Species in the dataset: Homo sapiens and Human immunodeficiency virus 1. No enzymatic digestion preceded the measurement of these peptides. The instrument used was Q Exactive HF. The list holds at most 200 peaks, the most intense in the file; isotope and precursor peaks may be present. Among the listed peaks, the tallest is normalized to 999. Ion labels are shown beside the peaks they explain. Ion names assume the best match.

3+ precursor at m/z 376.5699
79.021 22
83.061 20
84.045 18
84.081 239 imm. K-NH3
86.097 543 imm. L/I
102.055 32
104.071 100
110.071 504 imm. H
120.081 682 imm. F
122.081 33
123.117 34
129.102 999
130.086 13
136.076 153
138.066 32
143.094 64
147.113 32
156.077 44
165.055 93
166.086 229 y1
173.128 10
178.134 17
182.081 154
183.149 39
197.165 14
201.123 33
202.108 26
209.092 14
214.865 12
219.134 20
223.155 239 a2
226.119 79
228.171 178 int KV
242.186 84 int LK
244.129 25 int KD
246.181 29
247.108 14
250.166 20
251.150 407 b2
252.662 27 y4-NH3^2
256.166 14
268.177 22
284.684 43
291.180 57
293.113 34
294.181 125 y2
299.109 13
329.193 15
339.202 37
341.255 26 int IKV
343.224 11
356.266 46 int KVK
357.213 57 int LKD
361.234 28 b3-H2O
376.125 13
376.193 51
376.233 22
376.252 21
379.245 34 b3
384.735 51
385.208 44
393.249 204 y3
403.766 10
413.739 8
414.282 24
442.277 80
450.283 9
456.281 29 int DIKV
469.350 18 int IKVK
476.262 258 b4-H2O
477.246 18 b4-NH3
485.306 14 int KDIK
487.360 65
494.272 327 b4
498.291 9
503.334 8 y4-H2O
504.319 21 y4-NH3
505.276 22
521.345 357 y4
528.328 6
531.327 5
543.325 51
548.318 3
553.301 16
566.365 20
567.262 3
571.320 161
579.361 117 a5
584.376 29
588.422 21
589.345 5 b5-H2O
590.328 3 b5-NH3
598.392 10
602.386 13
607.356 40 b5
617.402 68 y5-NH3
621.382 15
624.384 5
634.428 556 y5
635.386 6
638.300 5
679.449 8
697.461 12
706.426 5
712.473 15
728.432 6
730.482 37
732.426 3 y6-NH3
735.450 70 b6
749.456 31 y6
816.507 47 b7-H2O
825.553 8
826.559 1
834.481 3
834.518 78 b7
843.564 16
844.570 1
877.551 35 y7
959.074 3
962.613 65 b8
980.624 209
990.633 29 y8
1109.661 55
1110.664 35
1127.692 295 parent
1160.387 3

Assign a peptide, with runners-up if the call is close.
HLKDIKVKF (firm)

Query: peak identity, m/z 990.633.
The ion y8 accounts for m/z 990.633: the last 8 residues (LKDIKVKF), charge 1+.

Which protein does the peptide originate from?
Nucleosome assembly protein 1-like 1 (NAP1L1, P55209, Homo sapiens), residues 195 to 203.